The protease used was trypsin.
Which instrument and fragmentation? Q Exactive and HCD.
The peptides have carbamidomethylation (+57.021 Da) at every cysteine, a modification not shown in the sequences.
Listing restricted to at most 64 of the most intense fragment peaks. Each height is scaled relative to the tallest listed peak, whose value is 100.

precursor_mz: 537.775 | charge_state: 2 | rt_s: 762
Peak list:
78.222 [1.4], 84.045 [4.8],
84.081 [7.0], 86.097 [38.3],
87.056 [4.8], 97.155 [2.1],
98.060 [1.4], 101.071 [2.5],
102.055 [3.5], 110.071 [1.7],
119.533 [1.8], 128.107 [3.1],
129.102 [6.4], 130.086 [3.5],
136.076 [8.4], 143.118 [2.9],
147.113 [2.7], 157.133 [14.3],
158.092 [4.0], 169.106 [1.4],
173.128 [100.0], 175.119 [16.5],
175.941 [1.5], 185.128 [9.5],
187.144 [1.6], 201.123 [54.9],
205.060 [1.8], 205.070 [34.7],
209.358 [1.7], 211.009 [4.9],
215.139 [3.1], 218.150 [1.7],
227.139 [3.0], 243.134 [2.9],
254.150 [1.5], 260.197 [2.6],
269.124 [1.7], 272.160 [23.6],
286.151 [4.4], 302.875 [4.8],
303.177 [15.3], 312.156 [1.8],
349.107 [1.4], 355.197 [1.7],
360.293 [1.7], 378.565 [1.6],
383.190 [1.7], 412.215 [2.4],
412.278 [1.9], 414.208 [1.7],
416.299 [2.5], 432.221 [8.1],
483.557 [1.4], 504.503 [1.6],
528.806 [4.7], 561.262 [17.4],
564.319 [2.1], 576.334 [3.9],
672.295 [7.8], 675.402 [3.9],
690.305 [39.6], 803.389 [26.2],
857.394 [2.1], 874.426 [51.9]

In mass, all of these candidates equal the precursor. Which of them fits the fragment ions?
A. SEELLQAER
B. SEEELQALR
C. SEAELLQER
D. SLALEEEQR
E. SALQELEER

Answer: D

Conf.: very strong
Peak annotations: E-18 immonium 84.045, L/I immonium 86.097, Q immonium 101.071, E immonium 102.055, internal-LA-28 157.133, y1-17 158.092, a2 173.128, y1 175.119, internal-LA 185.128, b2 201.123, internal-LE-28 215.139, internal-LE 243.134, b3-18 254.150, b3 272.160, y2-17 286.151, y2 303.177, y3-18 414.208, y3 432.221, y4 561.262, y5-18 672.295, y5 690.305, y6 803.389, y7-17 857.394, y7 874.426